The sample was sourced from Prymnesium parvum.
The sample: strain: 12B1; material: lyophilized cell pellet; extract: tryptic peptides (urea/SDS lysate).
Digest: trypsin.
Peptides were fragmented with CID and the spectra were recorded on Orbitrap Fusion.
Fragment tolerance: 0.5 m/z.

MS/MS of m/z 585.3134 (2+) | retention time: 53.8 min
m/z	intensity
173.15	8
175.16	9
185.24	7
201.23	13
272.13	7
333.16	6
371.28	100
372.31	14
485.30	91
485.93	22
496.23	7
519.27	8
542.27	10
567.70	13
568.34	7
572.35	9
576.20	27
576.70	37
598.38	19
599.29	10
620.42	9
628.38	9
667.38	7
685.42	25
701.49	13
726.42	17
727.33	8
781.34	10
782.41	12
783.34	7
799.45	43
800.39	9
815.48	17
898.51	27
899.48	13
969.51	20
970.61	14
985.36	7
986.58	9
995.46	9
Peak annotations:
175.16  y1
371.28  y3
485.30  y4
598.38  y5
726.42  y6
898.51  y8
969.51  y9
201.23  b2
272.13  b3
572.35  b6
685.42  b7
799.45  b8
995.46  b10
667.38  b7-H2O
781.34  b8-H2O
782.41  b8-NH3
173.15  a2
576.70  precursor-H2O++
372.31  y3 iso1
727.33  y6 iso1
783.34  b8-NH3 iso1
800.39  b8 iso1
899.48  y8 iso1
970.61  y9 iso1
Peptide call: SLAGDQLNPVR
ID confidence: firm
Alternative assignments: none found
PTMs: none; Elemental formula: C49H84N16O17; Intensity explained: 75%; Backbone bonds with an ion: 7 of 10; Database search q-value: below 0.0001; Source protein: Fe2OG dioxygenase domain-containing protein (AB1Y20_004950, A0AB34J4J4); Protein positions: 159-169; Protein's organism: Prymnesium parvum; Neutral mass: 1168.612 Da; Residues the ladder does not order: S1-L2, G4-D5, P9-V10